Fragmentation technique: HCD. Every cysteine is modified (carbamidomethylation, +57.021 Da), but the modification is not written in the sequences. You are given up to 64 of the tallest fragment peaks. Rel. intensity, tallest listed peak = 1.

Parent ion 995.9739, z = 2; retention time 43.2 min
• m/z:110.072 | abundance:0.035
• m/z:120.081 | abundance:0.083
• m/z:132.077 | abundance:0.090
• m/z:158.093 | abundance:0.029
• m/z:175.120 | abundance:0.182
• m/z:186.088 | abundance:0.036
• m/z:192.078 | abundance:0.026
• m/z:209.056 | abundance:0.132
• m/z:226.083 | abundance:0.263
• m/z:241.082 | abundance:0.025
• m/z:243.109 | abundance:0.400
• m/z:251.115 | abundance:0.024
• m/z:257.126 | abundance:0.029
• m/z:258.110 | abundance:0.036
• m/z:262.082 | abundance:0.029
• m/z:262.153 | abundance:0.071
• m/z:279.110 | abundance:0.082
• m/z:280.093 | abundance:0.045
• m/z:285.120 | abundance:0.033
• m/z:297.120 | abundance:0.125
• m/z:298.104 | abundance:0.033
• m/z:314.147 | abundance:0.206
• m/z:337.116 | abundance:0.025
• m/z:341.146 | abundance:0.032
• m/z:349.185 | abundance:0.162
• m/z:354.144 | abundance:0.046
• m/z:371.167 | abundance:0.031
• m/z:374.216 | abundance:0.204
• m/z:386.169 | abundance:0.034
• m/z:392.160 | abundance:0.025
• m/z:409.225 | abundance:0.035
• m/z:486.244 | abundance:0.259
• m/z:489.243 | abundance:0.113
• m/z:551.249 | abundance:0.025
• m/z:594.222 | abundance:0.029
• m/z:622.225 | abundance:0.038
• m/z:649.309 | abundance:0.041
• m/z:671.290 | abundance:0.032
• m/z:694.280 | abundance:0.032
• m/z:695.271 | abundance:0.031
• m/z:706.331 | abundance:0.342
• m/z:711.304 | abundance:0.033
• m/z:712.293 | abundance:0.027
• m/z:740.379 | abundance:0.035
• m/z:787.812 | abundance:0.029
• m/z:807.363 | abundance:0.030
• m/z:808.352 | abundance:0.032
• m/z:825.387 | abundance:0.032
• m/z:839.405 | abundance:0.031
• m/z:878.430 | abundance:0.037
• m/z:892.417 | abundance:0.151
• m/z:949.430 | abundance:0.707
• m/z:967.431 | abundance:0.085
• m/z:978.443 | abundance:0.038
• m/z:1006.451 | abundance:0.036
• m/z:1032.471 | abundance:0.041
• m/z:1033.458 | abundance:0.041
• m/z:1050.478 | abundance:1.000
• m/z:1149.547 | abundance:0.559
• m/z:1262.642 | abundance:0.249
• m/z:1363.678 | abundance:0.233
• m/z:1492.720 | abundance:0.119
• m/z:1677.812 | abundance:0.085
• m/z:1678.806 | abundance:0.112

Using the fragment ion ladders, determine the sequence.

Precursor at m/z 995.9739 and 2+, hence neutral mass 1989.933 Da.

y series | from C-terminus | start H2O + H+ (19.018):
y1 175.120: +156.102 = R
y2 262.153: +87.033 = S
y3 349.185: +87.032 = S
y4 486.244: +137.059 = H
y5 649.309: +163.065 = Y
y6 706.331: +57.022 = G
y7 892.417: +186.086 = W
y8 949.430: +57.013 = G
y9 1050.478: +101.048 = T
y10 1149.547: +99.069 = V
y11 1262.642: +113.095 = L/I
y12 1363.678: +101.036 = T
y13 1492.720: +129.042 = E
y15 1677.812: +185.092 = a gap that may be A + N, or G + Q (this step gives no order)
Final y -> MH+: 313.13 = a gap of unknown composition

b ladder, read from the N-terminal end, beginning with a proton (1.007):
b2 243.109: +242.102 = a gap that may be N + Q (this step gives no order)
b3 314.147: +71.038 = A
b4 371.167: +57.020 = G

From b 371.167, y 1492.720 and the neutral mass: 128.06 = Q

Putting the steps together: {242.102}AGQETLVTGWGYHSSR. This is not a full sequence. L = Leu or Ile.

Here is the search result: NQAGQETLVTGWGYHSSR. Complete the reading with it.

- NQ: calculated 242.102, observed 242.102
The whole peptide comes to 1989.929 Da, against 1989.933 measured.

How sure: high
Peaks accounted for: imm. H (110.072), y1-NH3 (158.093), y1 (175.120), internal-GQ (186.088), b2-NH3 (226.083), b2 (243.109), internal-QAG (257.126), internal-QE (258.110), y2 (262.153), b3-NH3 (297.120), b3 (314.147), y3 (349.185), b4-NH3 (354.144), b4 (371.167), internal-AGQE (386.169), y4 (486.244), y5 (649.309), y6 (706.331), b7-H2O (711.304), b7-NH3 (712.293), b8-NH3 (825.387), y15 2+ (839.405), y7 (892.417), y8 (949.430), y9-H2O (1032.471), y9-NH3 (1033.458), y9 (1050.478), y10 (1149.547), y11 (1262.642), y12 (1363.678), y13 (1492.720), y15 (1677.812), y15 isotope (1678.806)